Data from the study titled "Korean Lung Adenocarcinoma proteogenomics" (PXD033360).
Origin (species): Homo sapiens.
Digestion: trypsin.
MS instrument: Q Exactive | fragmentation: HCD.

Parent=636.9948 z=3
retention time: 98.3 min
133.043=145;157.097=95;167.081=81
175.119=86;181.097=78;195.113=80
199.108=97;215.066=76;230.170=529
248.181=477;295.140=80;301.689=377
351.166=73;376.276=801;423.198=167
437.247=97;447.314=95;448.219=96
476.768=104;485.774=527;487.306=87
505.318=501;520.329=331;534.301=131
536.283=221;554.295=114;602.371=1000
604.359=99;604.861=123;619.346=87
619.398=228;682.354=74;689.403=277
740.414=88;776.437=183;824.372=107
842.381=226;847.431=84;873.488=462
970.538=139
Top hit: AGGGPTLQC(cam)PPPSSPEK(tmt) (99%)
Elemental formula: C79[13C]4H134N21[15N]O27S | Intensity explained: 75% | Bond coverage: 10 of 16 | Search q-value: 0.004 | Protein match: Membrane-bound acylglycerophosphatidylinositol O-acyltransferase MBOAT7 (MBOAT7, Q96N66) | Position in protein: 272-288 | Taxon: Homo sapiens | Neutral mass: 1907.963 Da
Peak labels: y1 at 376.276 | y2 at 505.318 | y3 at 602.371 | y3 2+ at 301.689 | y4 at 689.403 | y5 at 776.437 | y6 at 873.488 | y6 2+ at 437.247 | y7 at 970.538 | y7 2+ at 485.774 | y8 2+ at 534.301 | b7 at 554.295 | b8 at 682.354 | b9 at 842.381 | y2-H2O at 487.306 | y7-H2O 2+ at 476.768 | b6-H2O at 423.198 | b7-H2O at 536.283 | b9-H2O at 824.372 | int PT-H2O at 181.097 | int PP at 195.113 | int PT at 199.108 | imm(C(cam)) at 133.043 | whole tag at 230.170